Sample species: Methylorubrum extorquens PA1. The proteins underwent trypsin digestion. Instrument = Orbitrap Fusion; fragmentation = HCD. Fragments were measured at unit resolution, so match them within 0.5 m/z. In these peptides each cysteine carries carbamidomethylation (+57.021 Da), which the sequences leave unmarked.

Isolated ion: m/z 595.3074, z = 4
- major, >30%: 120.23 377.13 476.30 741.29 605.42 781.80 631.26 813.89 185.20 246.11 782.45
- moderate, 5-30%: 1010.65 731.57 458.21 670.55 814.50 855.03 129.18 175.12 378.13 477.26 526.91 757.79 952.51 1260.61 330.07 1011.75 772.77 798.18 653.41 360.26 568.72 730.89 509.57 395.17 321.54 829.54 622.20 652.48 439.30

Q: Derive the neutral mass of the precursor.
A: 2377.200 Da [(m/z − 1.00728) × 4].

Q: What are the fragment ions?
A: Imm-F 120.23 | y1 175.12 | a2 185.20 | y2 246.11 | y3-NH3 360.26 | y3 377.13 | y3 13C 378.13 | b4-NH3 439.30 | y4-H2O 458.21 | y4 476.30 | y4 13C 477.26 | y5 605.42 | y10++ 631.26 | b6-H2O 652.48 | b6-NH3 653.41 | b6 670.55 | y12++ 730.89 | y13++ 781.80 | b14++ 813.89 | y14++ 855.03 | y8 or y17-H2O++ 1010.65 | y10 1260.61

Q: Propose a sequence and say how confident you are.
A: IVKDDVFTSIHIEEFEVMAR, 99%

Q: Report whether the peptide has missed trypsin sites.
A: 1 skipped, after K3.

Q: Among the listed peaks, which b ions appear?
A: b6 and b14.

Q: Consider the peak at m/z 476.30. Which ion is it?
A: The peak at m/z 476.30 is y4: the last 4 residues (VMAR), charge 1+.